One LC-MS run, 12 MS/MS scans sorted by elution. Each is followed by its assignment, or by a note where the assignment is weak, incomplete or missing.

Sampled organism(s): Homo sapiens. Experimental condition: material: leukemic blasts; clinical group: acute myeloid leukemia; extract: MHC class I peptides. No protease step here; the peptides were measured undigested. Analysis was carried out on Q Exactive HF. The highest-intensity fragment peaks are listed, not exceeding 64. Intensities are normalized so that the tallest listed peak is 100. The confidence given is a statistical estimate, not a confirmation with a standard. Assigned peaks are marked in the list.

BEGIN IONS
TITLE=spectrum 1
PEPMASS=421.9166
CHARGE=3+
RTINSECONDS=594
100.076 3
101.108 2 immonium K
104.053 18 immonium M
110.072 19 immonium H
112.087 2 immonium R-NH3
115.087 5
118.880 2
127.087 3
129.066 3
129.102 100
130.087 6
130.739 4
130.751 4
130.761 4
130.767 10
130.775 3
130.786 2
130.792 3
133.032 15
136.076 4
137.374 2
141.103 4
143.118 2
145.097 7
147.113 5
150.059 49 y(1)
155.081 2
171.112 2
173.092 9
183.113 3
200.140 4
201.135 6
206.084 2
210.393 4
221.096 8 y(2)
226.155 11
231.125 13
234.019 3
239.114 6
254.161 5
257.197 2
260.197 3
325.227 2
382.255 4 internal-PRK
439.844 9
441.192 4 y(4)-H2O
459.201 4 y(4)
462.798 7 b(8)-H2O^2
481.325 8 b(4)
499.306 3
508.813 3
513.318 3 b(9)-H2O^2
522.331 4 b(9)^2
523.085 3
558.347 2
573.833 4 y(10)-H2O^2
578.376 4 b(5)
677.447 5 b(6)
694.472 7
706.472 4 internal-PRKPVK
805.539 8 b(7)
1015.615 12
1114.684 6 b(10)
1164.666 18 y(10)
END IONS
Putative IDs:
1) VPRKPVKHTAM [99%]

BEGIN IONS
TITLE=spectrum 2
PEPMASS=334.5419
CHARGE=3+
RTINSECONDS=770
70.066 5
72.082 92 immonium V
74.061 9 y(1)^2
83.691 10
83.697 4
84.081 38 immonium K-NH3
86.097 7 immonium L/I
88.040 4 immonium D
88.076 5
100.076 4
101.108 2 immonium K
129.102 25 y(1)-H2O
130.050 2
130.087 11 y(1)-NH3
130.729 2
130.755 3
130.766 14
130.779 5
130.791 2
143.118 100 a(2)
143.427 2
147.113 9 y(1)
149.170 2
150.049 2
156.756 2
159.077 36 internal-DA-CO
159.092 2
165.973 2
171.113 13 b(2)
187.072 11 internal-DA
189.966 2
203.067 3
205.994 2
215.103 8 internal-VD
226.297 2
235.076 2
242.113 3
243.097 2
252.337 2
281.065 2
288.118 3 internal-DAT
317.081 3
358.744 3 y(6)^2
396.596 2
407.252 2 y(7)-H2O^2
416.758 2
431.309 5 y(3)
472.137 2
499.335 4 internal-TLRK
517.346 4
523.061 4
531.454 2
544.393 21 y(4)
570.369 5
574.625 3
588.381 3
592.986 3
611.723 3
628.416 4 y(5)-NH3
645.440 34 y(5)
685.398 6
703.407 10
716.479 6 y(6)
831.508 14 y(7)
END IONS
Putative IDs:
1) AVDATLRKK [99%]

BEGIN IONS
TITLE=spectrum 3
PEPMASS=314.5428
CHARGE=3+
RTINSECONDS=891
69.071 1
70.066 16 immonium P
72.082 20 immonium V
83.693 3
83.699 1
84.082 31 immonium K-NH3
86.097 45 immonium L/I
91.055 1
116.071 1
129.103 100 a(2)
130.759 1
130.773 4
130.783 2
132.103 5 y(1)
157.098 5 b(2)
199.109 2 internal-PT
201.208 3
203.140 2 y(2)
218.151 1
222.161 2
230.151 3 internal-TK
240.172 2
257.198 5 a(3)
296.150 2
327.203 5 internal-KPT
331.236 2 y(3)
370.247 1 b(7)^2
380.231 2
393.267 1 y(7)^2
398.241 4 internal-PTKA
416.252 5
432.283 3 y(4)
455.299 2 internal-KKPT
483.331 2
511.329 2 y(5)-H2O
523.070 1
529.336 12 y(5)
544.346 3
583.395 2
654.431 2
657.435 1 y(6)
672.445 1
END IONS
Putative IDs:
1) GVKKPTKAL [99%]

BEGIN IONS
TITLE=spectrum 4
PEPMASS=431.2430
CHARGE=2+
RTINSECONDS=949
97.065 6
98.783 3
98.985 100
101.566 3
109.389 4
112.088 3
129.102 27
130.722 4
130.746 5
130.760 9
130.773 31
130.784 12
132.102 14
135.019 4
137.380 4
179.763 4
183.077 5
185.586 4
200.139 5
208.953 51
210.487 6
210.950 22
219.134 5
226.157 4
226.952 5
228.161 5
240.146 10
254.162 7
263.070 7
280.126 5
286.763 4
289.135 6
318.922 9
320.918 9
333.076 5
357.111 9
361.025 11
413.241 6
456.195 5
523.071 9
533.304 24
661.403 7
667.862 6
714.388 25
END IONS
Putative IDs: unidentified

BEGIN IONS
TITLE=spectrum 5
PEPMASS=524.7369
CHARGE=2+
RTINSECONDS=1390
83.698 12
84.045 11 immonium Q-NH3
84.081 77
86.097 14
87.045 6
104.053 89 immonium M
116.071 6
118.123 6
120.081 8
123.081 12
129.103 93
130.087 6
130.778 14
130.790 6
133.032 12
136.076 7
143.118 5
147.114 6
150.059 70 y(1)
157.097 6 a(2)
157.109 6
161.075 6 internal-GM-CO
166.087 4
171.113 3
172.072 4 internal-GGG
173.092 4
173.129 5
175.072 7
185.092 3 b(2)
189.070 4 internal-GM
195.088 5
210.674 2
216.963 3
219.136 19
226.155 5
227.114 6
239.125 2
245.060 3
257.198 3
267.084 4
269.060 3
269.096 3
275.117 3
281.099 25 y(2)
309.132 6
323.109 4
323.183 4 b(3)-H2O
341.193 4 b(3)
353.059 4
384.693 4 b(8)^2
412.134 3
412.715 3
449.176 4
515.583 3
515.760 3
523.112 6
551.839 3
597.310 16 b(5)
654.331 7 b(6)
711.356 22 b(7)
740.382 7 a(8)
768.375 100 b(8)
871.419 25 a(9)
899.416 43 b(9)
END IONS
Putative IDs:
1) SPRQQGGGMM [99%]

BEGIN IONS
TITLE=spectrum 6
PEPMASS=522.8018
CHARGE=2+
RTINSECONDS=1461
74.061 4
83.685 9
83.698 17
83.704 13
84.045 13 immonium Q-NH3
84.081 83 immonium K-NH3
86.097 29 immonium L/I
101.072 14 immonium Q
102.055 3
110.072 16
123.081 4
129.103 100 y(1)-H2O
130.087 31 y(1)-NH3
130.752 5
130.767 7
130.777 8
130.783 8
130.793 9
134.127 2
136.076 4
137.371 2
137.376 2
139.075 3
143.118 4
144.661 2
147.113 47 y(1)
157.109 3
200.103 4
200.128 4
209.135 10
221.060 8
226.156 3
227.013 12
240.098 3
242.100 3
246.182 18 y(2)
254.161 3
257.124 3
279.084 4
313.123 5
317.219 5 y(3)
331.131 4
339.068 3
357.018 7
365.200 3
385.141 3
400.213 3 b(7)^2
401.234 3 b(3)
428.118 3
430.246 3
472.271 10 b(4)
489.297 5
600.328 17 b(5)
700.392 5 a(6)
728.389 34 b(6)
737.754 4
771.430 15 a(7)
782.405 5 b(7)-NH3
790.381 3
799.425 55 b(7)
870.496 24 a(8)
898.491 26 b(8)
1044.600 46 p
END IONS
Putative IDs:
1) RMLAQQAVK [99%]

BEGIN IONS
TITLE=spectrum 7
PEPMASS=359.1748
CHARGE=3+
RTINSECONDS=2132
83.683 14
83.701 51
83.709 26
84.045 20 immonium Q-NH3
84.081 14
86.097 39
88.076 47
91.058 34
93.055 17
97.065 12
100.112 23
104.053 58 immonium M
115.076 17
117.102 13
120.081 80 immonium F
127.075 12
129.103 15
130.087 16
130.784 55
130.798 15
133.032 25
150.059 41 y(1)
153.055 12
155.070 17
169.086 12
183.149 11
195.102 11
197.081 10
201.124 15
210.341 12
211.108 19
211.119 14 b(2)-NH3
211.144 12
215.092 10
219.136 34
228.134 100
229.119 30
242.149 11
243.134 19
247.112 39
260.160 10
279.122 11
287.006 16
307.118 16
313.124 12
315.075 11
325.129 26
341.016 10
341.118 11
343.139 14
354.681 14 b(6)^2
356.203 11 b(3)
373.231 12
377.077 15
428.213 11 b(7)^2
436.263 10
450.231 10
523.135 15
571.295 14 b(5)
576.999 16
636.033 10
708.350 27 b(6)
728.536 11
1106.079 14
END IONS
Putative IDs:
1) ARQQSHFAM [99%]

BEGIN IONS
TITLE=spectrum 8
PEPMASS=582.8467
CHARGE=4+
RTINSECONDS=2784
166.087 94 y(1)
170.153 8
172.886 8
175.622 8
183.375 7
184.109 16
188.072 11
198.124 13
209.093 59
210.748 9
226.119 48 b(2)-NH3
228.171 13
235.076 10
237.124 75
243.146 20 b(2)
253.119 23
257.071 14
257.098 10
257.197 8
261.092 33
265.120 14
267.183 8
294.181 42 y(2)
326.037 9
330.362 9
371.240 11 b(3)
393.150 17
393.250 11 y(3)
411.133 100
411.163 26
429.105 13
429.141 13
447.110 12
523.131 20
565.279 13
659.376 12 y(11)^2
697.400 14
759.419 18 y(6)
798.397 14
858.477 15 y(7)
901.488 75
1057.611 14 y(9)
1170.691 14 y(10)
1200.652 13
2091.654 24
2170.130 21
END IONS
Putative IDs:
1) NKKGAKQQKFIKAVTHQVKF [99%]

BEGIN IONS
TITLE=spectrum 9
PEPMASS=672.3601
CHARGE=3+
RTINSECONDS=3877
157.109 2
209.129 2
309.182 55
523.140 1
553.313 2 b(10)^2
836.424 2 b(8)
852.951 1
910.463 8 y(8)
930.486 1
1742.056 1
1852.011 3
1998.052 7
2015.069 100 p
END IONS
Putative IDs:
1) RTYSLGSALRPSTSRSLY [60%]

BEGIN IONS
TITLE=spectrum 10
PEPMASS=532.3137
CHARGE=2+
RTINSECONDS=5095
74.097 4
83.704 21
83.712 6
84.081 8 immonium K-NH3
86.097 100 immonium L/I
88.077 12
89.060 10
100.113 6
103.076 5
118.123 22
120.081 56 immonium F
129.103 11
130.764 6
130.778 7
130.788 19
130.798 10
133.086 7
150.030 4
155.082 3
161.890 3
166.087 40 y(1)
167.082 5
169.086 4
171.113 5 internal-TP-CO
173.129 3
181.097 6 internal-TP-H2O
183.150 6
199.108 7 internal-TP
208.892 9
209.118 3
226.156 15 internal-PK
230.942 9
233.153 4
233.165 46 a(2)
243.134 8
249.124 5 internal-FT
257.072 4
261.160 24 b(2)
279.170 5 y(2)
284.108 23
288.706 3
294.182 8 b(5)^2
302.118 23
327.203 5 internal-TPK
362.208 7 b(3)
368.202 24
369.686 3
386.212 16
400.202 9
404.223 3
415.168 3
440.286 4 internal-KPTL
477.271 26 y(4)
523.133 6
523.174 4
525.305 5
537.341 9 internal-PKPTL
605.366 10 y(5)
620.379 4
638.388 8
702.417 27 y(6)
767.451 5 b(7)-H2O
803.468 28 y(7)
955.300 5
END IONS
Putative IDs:
1) IFTPKPTLF [99%]

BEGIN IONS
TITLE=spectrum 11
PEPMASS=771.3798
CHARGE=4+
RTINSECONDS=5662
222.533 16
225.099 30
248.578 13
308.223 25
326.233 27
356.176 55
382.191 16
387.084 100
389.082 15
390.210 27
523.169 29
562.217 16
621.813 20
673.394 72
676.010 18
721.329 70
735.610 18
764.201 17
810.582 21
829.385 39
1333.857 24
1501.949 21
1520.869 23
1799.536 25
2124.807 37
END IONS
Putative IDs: not identified

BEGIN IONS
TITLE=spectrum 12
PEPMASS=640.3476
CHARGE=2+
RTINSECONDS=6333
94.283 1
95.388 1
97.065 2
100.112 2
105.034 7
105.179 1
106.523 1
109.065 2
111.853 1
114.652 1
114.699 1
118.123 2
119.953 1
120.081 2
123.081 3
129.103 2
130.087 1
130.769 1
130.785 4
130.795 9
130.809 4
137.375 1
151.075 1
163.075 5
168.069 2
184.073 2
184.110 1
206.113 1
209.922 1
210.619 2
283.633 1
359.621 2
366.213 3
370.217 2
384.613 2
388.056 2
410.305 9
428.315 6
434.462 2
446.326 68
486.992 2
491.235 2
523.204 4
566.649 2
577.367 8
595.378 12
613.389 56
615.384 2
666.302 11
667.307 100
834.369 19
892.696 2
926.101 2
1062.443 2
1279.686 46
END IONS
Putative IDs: unassigned